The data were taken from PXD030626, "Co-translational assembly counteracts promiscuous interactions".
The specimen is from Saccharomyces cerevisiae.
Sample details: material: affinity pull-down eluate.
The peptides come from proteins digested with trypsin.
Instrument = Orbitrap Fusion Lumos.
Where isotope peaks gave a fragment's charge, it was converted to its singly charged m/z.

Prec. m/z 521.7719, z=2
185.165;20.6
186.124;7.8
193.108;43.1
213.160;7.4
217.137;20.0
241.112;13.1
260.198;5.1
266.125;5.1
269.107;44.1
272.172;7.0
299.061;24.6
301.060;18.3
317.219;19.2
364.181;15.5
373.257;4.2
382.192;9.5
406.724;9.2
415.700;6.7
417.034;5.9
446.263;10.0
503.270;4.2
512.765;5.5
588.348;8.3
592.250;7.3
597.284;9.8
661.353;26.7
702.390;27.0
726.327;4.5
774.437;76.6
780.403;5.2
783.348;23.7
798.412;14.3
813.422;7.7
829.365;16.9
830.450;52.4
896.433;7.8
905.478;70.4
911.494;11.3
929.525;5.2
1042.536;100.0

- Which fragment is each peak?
  260.198 = y2, 317.219 = y3, 446.263 = y4, 661.353 = y6, 774.437 = y7, 905.478 = y8, 269.107 = b2, 382.192 = b3, 597.284 = b5, 726.327 = b6, 783.348 = b7, 896.433 = b8, 364.181 = b3-H2O, 241.112 = a2, 512.765 = precursor-H2O 2+, 1042.536 = precursor

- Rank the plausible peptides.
  HMISQEGIK
Match confidence: 0.99

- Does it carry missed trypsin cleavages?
  Zero missed sites.

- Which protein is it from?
  SWI/SNF chromatin-remodeling complex subunit SWI1 (SWI1, P09547), residues 491 to 499.

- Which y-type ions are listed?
  y2, y3, y4, y6, y7 and y8.

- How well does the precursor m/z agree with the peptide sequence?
  Against the calculated m/z of 521.7711, the error is +1.5 ppm.